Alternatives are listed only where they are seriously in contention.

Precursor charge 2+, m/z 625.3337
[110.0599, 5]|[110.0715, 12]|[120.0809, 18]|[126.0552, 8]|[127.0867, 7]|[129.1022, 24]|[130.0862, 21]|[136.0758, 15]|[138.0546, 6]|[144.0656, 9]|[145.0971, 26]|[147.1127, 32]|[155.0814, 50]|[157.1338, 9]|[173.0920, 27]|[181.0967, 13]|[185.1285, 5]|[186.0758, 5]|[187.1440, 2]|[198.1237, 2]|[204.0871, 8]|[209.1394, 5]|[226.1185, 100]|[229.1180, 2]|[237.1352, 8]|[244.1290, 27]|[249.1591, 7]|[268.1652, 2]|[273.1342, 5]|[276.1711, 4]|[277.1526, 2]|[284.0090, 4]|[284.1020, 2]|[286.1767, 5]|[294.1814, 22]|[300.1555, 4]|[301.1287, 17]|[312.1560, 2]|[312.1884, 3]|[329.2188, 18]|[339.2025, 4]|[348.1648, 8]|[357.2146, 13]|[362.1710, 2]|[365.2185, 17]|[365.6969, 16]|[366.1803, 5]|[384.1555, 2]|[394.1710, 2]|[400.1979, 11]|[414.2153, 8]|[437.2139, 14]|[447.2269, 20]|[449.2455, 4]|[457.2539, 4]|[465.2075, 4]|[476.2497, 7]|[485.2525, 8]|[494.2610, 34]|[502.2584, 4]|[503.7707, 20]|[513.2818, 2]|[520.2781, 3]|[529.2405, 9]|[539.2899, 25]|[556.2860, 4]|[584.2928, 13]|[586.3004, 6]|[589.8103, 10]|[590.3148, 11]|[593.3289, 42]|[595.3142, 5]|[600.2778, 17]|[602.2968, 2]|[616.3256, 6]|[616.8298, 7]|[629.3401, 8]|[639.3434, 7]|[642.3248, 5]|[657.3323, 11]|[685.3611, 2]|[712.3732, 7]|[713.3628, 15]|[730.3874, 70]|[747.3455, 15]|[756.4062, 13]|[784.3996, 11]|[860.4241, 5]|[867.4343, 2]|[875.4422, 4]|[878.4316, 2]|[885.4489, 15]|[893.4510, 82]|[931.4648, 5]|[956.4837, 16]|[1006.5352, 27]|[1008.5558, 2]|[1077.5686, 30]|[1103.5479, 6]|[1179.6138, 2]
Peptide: ATALYHVEAFK (99%)
Elemental formula: C59H88N14O16; Calculated mass: 1248.6503 Da; Error: +2.1 ppm; Share of listed intensity explained: 83%; Bond coverage: 10 of 10; Species: Homo sapiens; Neutral mass: 1248.653 Da; Residues the ladder does not order: none
Marked peaks:
b3-H2O: 226.1185
y7: 893.4510
y6: 730.3874
b2-H2O: 155.0814
y5: 593.3289
y4: 494.2610
y1: 147.1127
y9: 1077.5686
y8: 1006.5352
b3: 244.1290
b2: 173.0920
a2: 145.0971
y9(2+): 539.2899
y1-H2O: 129.1022
y2: 294.1814
y1-NH3: 130.0862
y7(2+): 447.2269
y8(2+): 503.7707
Imm-F: 120.0809
a4: 329.2188
int(YH): 301.1287
y3: 365.2185
b9: 956.4837
y6(2+): 365.6969
y6-NH3: 713.3628
b8: 885.4489
Imm-Y: 136.0758
int(HVEA): 437.2139
b4: 357.2146
b7: 756.4062
Imm-H: 110.0715
y10(2+) iso1: 590.3148
int(YHV): 400.1979
b6: 657.3323
y10(2+): 589.8103
int(AL-CO): 157.1338
int(YHVE): 529.2405
int(LYH): 414.2153
a6: 629.3401
int(HV): 237.1352
int(ALYH): 485.2525
y6-H2O: 712.3732
parent-H2O(2+) iso1: 616.8298
y4-H2O: 476.2497
parent-H2O(2+): 616.3256
b10: 1103.5479
int(HV-CO): 209.1394
int(TAL): 286.1767
int(YH-CO): 273.1342
int(AL): 185.1285
int(VEA): 300.1555
y2-H2O: 276.1711
y7-H2O: 875.4422
b4-H2O: 339.2025
b5: 520.2781
int(LYHV): 513.2818
int(VE): 229.1180
y2-NH3: 277.1526
b8-H2O: 867.4343
int(TAL-H2O): 268.1652

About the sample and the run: This one is from Homo sapiens. Note that fragmentation was by HCD.